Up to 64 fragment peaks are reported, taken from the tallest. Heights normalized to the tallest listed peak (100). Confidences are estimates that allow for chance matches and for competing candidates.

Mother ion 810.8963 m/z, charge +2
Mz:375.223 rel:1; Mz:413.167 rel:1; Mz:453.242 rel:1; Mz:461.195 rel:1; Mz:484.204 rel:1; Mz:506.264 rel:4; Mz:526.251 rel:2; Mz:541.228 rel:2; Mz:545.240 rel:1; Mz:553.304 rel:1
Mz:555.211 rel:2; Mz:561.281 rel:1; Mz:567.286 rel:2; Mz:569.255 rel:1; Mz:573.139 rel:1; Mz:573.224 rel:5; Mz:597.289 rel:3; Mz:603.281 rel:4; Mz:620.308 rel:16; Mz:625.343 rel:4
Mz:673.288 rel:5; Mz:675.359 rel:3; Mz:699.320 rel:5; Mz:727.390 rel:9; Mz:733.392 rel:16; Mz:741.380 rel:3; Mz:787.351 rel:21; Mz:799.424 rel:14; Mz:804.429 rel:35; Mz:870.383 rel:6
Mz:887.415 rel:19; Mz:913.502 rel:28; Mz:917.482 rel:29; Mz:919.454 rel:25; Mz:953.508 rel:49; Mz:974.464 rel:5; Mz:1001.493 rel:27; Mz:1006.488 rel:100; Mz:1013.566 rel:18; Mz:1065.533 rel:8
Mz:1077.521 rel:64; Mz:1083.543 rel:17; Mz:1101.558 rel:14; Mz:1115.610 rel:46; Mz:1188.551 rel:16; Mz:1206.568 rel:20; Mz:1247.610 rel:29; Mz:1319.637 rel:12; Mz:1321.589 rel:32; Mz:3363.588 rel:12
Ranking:
1) SVIDEASDALNMDLK | 0.99
Molecular formula: C67H113N17O27S
Calculated mass: 1619.7713 Da
Intensity explained: 46%
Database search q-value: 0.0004
Neutral mass: 1619.778 Da
Residues the ladder does not order: S1-I3, D13-K15
Assignments: [(375.223, "y3 +DLK"), (506.264, "y4 +M"), (620.308, "y5 +N"), (733.392, "y6 +L"), (804.429, "y7 +A"), (919.454, "y8 +D"), (1006.488, "y9 +S"), (1077.521, "y10 +A"), (1206.568, "y11 +E"), (1321.589, "y12 +D"), (603.281, "y5-NH3"), (1188.551, "y11-H2O"), (526.251, "b5-H2O"), (597.289, "b6-H2O"), (870.383, "b9-H2O")]

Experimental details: Species sampled: Clostridioides difficile 630. Sample details: strain: 630; method: 15N metabolic labelling; ZIC-HILIC fractionation; nanoLC FT-ICR MS/MS. Protease for the digest: trypsin.